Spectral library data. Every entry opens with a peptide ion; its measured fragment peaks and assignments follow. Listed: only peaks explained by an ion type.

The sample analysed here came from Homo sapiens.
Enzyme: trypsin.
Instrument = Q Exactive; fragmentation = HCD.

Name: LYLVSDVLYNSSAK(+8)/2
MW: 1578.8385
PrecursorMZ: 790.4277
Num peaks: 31
136.076 405 Y immonium
137.117 29 y1-H2O
155.127 44 y1
169.097 73 int VS-H2O
185.165 168 int LV-CO
187.108 29 int VS
213.161 93 int LV
226.164 20 y2
249.160 693 a2
277.155 999 b2
278.115 20 int YN
300.193 18 int LVS
302.134 65 int VSD
313.196 44 y3
376.223 19 int YLV
390.240 332 b3
400.230 101 y4
415.218 102 int LVSD
461.313 29 a4
489.306 29 b4
497.241 22 y5-NH3
514.272 169 y5
677.335 213 y6
691.373 22 b6
889.489 118 y8
1004.519 131 y9
1074.516 23 y10-NH3
1091.547 565 y10
1190.616 278 y11
1303.699 203 y12
1466.756 18 y13
Match confidence: 99%

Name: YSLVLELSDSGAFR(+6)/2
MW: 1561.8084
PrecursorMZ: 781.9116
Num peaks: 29
120.081 427 F immonium
136.076 414 Y immonium
173.129 145 int SL-CO
181.139 229 y1
185.166 289 int LV-CO
201.124 160 int SL
213.160 200 int LV
215.139 76 int LE-CO
223.107 87 a2
233.092 219 b2-H2O
243.135 151 int LE
251.103 250 b2
276.135 79 int GAF
282.181 103 int SLV-H2O
300.192 168 int SLV
346.176 966 b3-H2O
364.188 440 b3
435.262 158 a4
445.246 71 b4-H2O
456.265 80 y4
463.256 124 b4
543.299 526 y5
658.326 153 y6
745.359 544 y7
858.445 521 y8
969.474 75 y9-H2O
987.481 695 y9
1100.570 999 y10
1199.641 258 y11
Match confidence: 99%

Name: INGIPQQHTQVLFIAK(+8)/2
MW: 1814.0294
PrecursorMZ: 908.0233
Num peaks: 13
137.116 141 y1-H2O
155.128 223 y1
226.119 207 int PQ
226.164 337 y2
228.135 143 b2
285.157 989 b3
339.247 151 y3
486.315 189 y4
700.394 157 y12-H2O^2+
700.895 217 y12-NH3^2+
709.407 999 y12^2+
927.566 187 y8
1417.800 250 y12
Match confidence: 99%

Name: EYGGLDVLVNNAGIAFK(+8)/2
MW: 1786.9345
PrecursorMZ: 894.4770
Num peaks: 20
120.081 305 F immonium
136.076 999 Y immonium
137.117 124 y1-H2O
155.127 203 y1
228.135 151 int GGL
265.118 301 a2
275.103 181 b2-H2O
286.140 150 int GLD
302.196 131 y2
332.124 163 b3-H2O
343.164 221 int GGLD
373.232 226 y3
389.145 231 b4-H2O
502.230 114 b5-H2O
543.337 144 y5
728.415 109 y7
842.460 424 y8
941.531 451 y9
1054.613 522 y10
1268.707 269 y12
Match confidence: 99%